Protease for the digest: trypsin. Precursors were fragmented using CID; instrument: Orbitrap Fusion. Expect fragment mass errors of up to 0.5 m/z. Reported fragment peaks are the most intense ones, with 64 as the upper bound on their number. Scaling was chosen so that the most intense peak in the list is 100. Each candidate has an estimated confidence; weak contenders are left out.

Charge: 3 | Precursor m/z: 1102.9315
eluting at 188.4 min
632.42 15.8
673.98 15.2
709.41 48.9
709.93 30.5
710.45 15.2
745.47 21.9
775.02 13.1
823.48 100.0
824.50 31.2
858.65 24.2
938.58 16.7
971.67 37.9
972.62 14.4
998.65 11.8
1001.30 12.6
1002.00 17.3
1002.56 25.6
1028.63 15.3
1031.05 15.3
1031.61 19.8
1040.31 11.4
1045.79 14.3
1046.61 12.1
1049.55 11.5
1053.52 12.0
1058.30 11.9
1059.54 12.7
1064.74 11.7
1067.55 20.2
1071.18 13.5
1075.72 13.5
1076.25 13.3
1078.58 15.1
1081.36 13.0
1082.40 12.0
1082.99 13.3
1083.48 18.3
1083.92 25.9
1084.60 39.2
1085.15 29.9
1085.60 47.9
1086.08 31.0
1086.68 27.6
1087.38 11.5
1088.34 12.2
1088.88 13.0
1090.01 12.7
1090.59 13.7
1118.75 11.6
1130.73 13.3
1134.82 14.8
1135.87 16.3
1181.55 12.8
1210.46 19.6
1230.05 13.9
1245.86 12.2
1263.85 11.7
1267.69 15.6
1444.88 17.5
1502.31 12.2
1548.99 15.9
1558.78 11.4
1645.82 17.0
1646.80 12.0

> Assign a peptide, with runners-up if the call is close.
(itraq8)-DLVILLYETALLSSGFSLEDPQTHANR (prob. 0.99)

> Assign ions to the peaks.
632.42 b3
709.41 y6-NH3
745.47 b4
823.48 y7
824.50 y7 isotope
858.65 b5
938.58 y8
971.67 b6
972.62 b6 isotope
1049.55 y9-H2O
1067.55 y9
1087.38 y20++
1134.82 b7
1263.85 b8
1267.69 y11
1548.99 b11
1558.78 y14
1645.82 y15
1646.80 y15 isotope